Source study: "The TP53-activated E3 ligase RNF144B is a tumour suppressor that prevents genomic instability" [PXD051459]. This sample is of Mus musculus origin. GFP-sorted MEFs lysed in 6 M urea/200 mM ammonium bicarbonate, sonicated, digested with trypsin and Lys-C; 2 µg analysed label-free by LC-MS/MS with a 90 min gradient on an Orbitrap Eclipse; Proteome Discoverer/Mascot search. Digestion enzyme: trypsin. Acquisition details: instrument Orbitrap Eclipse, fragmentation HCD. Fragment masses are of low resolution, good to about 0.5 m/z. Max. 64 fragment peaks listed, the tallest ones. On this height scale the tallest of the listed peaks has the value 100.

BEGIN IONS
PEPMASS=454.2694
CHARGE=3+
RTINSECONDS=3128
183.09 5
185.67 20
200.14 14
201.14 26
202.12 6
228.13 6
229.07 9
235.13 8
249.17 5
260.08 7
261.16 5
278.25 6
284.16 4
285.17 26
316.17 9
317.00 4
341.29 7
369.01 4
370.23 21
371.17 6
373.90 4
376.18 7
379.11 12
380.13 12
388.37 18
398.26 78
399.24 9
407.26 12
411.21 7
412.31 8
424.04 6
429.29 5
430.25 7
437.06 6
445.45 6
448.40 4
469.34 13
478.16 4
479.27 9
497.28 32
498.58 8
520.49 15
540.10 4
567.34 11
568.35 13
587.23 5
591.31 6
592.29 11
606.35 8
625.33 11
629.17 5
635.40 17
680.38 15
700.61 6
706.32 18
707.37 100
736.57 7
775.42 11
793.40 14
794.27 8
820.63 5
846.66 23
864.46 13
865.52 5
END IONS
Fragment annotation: 407.26: y3; 520.49: y4; 635.40: y5; 736.57: y6; 793.40: y7; 864.46: y8; 285.17: b2; 398.26: b3; 497.28: b4; 249.17: b4++; 568.35: b5; 625.33: b6; 775.42: y7-H2O; 388.37: y7-H2O++; 479.27: b4-H2O; 412.31: b8-H2O++; 370.23: a3; 399.24: b3 iso1; 794.27: y7 iso1; 865.52: y8 iso1
Best candidate: RQIVAGTN(+0.98)LFIK
Certainty: 0.99
Modified residues: deamidation on N8; Precursor error: -0.8 ppm; Matched intensity: 42%; Bond coverage: 8 of 11; Protein match: Cystatin-B (Cstb, Q62426); Position in protein: 45-56; Species: Mus musculus; Precursor neutral mass: 1359.786 Da; Order taken from the database: R1-Q2, F10-K12